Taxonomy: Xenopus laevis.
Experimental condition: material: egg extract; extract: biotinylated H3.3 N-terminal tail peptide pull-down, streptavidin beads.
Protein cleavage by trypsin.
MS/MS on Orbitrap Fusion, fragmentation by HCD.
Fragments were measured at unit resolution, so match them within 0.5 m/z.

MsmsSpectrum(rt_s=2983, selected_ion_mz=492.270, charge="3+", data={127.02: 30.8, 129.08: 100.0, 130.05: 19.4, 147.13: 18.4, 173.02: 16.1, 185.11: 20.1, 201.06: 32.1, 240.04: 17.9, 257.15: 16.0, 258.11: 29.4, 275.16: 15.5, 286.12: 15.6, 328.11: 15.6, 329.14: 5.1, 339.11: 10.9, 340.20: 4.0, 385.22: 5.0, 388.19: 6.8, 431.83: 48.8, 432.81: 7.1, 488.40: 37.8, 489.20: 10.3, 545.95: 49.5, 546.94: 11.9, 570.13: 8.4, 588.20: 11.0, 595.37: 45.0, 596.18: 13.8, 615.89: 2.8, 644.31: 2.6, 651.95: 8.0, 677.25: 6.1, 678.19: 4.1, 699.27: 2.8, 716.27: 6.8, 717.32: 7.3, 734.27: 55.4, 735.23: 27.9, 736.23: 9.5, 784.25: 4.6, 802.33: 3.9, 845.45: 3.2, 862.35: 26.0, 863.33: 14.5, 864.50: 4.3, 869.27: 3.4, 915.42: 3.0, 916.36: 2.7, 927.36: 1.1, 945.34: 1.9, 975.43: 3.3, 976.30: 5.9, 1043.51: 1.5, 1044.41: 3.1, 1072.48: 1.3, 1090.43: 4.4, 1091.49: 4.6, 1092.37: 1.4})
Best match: GDIVDIKGMGTIQK (0.99)
Modified residues: none; Chemical formula: C63H111N17O21S; Explained intensity: 67%; Order not shown by the fragments: G1-D2, M9-T11
Matched peaks: 129.08 -> y1-H2O, 734.27 -> y7, 545.95 -> y10^2, 431.83 -> y8^2, 595.37 -> y11^2, 488.40 -> y9^2, 258.11 -> a3 or y2-NH3, 735.23 -> y7 13C, 862.35 -> y8, 147.13 -> y1, 173.02 -> b2, 257.15 -> y2-H2O, 286.12 -> b3, 275.16 -> y2, 863.33 -> y8 13C, 339.11 -> y6^2, 651.95 -> y12^2, 717.32 -> y7-NH3, 388.19 -> y3, 677.25 -> y6, 385.22 -> b4, 1090.43 -> y10, 975.43 -> y9, 845.45 -> y8-NH3